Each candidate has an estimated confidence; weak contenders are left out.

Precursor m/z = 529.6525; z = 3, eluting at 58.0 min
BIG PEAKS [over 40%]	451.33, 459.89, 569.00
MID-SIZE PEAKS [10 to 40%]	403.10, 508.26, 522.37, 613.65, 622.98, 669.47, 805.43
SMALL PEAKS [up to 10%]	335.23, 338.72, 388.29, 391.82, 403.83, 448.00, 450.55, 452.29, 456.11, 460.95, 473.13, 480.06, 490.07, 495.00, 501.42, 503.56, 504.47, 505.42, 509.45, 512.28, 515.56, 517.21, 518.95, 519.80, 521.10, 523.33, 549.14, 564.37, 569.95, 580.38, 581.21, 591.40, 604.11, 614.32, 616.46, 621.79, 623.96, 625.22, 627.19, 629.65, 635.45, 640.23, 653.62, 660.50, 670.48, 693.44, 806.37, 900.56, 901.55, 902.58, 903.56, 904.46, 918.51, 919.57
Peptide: [TMTpro]-AQTAELFAK[TMTpro], high, 99%
Matched intensity: 58%
Bond coverage: 4 of 8
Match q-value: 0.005
From protein: DnaJ homolog subfamily C member 13 (DNAJC13, O75165)
Taxon: Homo sapiens
Order not fixed by the main ion series: A1-E5
Ion assignments:
451.33  y1
522.37  y2
669.47  y3
805.43  b5
403.10  b5²⁺
918.51  b6
459.89  b6²⁺
569.00  b8²⁺
452.29  y1 M+1
523.33  y2 M+1
670.48  y3 M+1
806.37  b5 M+1
919.57  b6 M+1

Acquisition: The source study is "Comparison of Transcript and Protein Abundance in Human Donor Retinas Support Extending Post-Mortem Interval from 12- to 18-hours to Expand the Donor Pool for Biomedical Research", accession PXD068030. Sampled organism(s): Homo sapiens. The sample: material: retina (macular punch inferior to fovea); mixed in multiplex: post-mortem interval 12 h and 18 h, 7 donors; fraction: high pH fraction 30% acetonitrile. Protein digestion was performed with trypsin. Acquisition details: instrument Orbitrap Eclipse, fragmentation CID. MS2 resolution: low (0.5 m/z tolerance).